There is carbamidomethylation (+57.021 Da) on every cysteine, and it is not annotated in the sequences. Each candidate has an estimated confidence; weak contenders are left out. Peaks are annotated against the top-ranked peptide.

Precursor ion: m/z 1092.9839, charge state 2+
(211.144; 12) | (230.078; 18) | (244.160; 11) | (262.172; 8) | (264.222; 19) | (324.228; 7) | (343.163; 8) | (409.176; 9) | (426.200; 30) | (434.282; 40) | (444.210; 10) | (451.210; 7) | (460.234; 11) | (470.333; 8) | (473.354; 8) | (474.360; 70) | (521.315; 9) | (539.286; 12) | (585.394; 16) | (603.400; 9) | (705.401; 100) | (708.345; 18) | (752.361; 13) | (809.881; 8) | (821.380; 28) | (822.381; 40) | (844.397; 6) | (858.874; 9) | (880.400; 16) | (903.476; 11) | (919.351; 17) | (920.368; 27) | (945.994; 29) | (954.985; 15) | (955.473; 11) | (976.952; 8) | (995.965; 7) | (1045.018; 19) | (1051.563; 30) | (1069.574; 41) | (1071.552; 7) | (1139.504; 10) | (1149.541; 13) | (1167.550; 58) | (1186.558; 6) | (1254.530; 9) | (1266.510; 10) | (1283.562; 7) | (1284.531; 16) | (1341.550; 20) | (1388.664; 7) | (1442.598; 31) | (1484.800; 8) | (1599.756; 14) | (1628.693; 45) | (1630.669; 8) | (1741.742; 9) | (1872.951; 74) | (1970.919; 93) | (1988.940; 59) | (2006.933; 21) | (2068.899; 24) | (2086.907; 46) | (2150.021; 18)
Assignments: 230.08 (b2); 343.16 (b3); 426.20 (b4-H2O); 444.21 (b4); 539.29 (b5-H2O); 708.35 (y6); 880.40 (y8); 1139.50 (y10); 1254.53 (y11); 1341.55 (y12); 1442.60 (y13); 1628.69 (y14); 1741.74 (y15)
First choice: DNLTLWTSDMQGDGEEQNK(+4)
Assignment confidence: 0.99
Calculated monoisotopic mass: 2183.9579 Da | Error: -2.1 ppm | Share of listed intensity explained: 17% | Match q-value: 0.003 | Source protein: 14-3-3 protein epsilon (YWHAE, P62258) | Measured neutral mass: 2183.953 Da

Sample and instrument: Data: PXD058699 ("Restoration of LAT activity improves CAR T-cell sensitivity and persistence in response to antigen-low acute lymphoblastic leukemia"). The biological material was derived from Homo sapiens. The digesting enzyme was trypsin. Acquisition instrument: Q Exactive HF-X. Where isotope peaks gave a fragment's charge, it was converted to its singly charged m/z.